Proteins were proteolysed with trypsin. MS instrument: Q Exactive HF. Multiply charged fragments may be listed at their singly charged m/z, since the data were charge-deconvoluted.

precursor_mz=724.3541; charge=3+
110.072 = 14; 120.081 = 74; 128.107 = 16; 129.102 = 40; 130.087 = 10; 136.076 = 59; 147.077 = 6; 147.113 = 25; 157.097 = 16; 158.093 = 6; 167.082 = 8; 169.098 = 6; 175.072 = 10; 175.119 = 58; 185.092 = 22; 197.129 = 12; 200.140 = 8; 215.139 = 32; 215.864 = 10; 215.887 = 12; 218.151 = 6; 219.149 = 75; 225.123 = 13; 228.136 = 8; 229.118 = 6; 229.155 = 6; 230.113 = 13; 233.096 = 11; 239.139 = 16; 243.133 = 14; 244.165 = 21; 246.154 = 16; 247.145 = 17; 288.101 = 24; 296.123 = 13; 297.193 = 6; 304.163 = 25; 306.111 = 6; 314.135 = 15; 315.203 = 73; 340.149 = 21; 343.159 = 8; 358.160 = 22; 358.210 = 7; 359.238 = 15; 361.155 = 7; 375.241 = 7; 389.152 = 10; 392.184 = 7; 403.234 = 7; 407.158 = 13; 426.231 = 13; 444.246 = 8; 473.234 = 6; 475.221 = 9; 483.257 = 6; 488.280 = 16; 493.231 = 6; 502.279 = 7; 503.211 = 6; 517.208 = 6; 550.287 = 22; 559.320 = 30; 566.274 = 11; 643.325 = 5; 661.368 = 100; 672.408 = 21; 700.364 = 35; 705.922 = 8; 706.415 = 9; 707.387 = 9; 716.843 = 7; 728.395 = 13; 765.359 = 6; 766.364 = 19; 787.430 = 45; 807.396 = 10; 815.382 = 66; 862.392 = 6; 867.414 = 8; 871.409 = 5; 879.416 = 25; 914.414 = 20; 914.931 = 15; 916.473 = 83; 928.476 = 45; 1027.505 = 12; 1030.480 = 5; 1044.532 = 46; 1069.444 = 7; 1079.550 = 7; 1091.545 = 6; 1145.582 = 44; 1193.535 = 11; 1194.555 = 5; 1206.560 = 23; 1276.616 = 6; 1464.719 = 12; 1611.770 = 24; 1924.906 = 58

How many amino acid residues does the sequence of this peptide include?
Residues: 20.

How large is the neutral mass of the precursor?
With 1.00728 as the proton mass, (m/z − 1.00728) × 3 = 2170.040 Da.

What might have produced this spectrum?
- FVPSEFGNDVDHVNAVEPAK 99%

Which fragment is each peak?
y1 at 147.113, y2 at 218.151, y3 at 315.203, y4 at 444.246, y7 at 728.395, y10 at 1079.550, y14 at 1464.719, y15 at 1611.770, y18 at 1924.906, b2 at 247.145, y1-H2O at 129.102, y1-NH3 at 130.087, y2-H2O at 200.140, y3-H2O at 297.193, y4-H2O at 426.231, y12-NH3 at 1276.616, a2 at 219.149, int. PSE-H2O at 296.123, int. PSE at 314.135, immonium H at 110.072, immonium F at 120.081

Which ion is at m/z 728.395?
m/z 728.395 is identified as y7, representing the last 7 residues (NAVEPAK), charge 1+.

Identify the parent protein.
NmrA-like domain-containing protein (LOC100844909, I1IHR7), residues 114 to 133 (other genes whose proteins hold it: 1).

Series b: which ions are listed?
b2.